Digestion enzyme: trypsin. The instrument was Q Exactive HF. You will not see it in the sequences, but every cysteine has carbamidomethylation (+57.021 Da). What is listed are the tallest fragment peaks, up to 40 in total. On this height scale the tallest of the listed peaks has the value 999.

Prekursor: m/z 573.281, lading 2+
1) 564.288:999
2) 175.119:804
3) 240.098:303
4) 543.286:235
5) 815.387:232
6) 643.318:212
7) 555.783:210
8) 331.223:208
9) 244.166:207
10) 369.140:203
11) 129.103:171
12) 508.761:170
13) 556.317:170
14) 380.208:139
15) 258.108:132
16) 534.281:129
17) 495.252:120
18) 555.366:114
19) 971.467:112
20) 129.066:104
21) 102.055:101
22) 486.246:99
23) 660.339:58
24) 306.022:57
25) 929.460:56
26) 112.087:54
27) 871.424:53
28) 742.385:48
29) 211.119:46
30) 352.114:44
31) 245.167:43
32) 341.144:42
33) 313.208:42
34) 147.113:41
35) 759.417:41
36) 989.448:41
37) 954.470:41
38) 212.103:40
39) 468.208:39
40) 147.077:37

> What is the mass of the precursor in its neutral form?
With 1.00728 as the proton mass, (m/z − 1.00728) × 2 = 1144.547 Da.

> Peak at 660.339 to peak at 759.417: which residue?
A difference of 99.078 is observed; it matches valine (V), residue mass 99.068.

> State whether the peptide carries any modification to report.
No, none.

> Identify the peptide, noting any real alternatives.
EQEVAEERR [near certain]

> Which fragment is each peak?
175.119 y1 +R, 331.223 y2 +R, 660.339 y5 +AEE, 759.417 y6 +V, 380.208 y6++, 508.761 y8++ +QE, 258.108 b2 +EQ, 313.208 y2-H2O, 643.318 y5-NH3, 742.385 y6-NH3, 871.424 y7-NH3, 240.098 b2-H2O, 369.140 b3-H2O, 468.208 b4-H2O, 102.055 a1, 112.087 immonium R-NH3